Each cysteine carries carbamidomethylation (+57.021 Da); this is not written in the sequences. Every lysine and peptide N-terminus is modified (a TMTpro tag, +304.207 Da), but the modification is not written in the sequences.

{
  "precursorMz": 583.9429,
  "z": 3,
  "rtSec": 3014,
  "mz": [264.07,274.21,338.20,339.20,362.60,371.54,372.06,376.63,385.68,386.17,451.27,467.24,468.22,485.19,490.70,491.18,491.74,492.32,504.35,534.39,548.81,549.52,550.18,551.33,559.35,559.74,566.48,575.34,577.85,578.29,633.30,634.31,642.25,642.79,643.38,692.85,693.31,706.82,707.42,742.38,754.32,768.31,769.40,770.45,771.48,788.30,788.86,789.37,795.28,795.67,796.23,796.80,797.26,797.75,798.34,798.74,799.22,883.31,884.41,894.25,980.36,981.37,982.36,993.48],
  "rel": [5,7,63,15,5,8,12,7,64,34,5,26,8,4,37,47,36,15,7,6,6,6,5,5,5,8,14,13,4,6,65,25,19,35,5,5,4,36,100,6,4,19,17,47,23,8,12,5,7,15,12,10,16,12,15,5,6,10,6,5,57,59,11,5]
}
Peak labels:
ion	m/z
y2 +YR	338.20
y3 +E	467.24
y5 +WD	768.31
y6 +D	883.31
y7 +P	980.36
y7++	491.18
y8++ +H	559.35
b3 +AAG	504.35
b4 +E	633.30
b5 +H	770.45
b5++	385.68
b9++	642.79
b10++ +E	706.82
b11++ +Y	788.30
a5	742.38
y3 M+1	468.22
b4 M+1	634.31
b5 M+1	771.48
y6 M+1	884.41
Ranking: {"AAGEHPDWDEYR": "high"}
Mods: only the fixed ones | Elemental formula: C71[13C]7H109N19[15N]2O25 | Theoretical neutral mass: 1748.8079 Da | Error: -0.6 ppm | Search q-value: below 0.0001 | From protein: Pyridoxine 5'-phosphate oxidase (KY5_6820, A0A291QJU4) | Location: 108-119 | Species: Streptomyces formicae | Residues the ladder does not order: A1-G3, W8-D9

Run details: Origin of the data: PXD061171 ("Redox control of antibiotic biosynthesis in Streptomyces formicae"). The biological source of the sample is Streptomyces formicae. Sample conditions: material: whole-cell biomass; medium: SFM agar; time: 5 days growth. The proteins were cleaved with trypsin. Fragmentation by CID; spectra measured on Orbitrap Eclipse. Fragments were measured at unit resolution, so match them within 0.5 m/z.